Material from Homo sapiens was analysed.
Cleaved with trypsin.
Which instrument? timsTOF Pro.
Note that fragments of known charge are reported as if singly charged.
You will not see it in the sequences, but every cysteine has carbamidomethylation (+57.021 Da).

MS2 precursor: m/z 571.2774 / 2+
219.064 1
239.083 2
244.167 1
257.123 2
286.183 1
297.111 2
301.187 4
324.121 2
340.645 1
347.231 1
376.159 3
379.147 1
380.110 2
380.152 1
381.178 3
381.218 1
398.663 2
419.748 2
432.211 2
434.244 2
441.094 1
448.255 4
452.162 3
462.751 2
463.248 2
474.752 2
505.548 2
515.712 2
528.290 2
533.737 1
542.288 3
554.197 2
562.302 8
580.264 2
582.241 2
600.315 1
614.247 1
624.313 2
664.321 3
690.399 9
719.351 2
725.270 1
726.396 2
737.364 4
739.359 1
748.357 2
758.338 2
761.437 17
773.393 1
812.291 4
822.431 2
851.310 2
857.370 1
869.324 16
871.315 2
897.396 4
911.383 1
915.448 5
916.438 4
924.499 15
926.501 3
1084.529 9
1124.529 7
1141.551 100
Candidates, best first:
1. GCYAKNFGPK (99%)
Modified residues: only the fixed ones
Formula: C51H76N14O14S
Monoisotopic mass: 1140.5386 Da
Error: +1.4 ppm
Explained intensity: 60%
Bond coverage: 8 of 9
Measured neutral mass: 1140.540 Da
Order taken from the database: P9-K10
Peak annotations: 244.167: y2, 301.187: y3, 448.255: y4, 562.302: y5, 690.399: y6, 761.437: y7, 381.218: y7²⁺, 924.499: y8, 462.751: y8²⁺, 1084.529: y9, 452.162: b4, 580.264: b5, 1141.551: parent, 463.248: y8²⁺ M+1